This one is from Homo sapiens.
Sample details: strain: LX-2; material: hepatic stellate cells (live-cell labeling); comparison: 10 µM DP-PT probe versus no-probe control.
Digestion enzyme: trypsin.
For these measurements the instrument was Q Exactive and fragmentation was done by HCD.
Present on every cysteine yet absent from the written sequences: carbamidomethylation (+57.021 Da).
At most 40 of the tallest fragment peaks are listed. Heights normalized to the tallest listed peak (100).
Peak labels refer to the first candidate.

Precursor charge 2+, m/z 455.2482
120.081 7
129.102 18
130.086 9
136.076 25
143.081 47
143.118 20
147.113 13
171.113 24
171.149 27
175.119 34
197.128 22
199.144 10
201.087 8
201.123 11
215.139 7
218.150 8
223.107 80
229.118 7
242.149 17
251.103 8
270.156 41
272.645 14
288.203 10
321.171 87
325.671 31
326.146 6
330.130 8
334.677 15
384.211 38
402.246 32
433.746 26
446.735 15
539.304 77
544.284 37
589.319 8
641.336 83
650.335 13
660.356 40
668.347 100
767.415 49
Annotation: 175.12 -> y1; 288.20 -> y2; 402.25 -> y3; 539.30 -> y4; 270.16 -> y4++; 668.35 -> y5; 334.68 -> y5++; 767.42 -> y6; 384.21 -> y6++; 143.08 -> b1; 242.15 -> b2; 650.34 -> y5-H2O; 325.67 -> y5-H2O++; 446.74 -> prec-NH3++; 201.12 -> internal VE-CO; 229.12 -> internal VE
Interpretation: [+43.0058]-VVEHNIR
Estimated probability: 85%
Not ruled out: none
Mods: carbamylation on the N-terminus
Molecular formula: C38H64N14O12
Monoisotopic mass: 908.4828 Da
Intensity explained: 47%
Backbone bonds with an ion: 6 of 6
Species: Homo sapiens
Neutral mass: 908.482 Da
Stretches of unproven order: none